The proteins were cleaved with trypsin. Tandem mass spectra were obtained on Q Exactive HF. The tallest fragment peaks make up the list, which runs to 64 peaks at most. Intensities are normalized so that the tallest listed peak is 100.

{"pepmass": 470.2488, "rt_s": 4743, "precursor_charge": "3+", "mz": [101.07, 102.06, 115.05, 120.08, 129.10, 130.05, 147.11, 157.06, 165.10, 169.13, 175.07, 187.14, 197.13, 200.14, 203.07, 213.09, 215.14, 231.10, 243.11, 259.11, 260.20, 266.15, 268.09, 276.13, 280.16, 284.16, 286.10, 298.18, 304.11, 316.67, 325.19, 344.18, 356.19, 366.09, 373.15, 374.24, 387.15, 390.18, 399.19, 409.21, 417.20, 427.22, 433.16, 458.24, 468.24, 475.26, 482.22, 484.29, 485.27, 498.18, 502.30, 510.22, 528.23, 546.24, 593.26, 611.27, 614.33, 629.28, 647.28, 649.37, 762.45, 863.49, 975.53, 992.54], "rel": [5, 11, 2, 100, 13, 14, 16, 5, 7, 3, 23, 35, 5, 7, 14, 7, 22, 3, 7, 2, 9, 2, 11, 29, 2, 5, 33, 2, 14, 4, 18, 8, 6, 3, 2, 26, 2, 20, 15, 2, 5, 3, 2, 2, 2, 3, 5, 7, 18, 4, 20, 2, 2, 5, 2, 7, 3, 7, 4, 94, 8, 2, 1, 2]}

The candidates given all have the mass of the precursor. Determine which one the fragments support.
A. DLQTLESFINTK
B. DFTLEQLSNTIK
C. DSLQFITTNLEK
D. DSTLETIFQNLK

Candidate D: DSTLETIFQNLK.

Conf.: 0.99
Peak annotations:
147.11,y1
260.20,y2
374.24,y3
502.30,y4
649.37,y5
325.19,y5^2+
762.45,y6
863.49,y7
992.54,y8
203.07,b2
304.11,b3
417.20,b4
546.24,b5
647.28,b6
129.10,y1-18
484.29,y4-18
485.27,y4-17
316.67,y5-17^2+
286.10,b3-18
399.19,b4-18
528.23,b5-18
629.28,b6-18
175.07,a2
187.14,int(TL-28)
197.13,int(TL-18)
213.09,int(ET-18)
215.14,int(TL)
231.10,int(ET)
243.11,int(QN)
276.13,int(FQ)
344.18,int(TLE)
356.19,int(QNL)
390.18,int(FQN)
101.07,immonium Q
102.06,immonium E
120.08,immonium F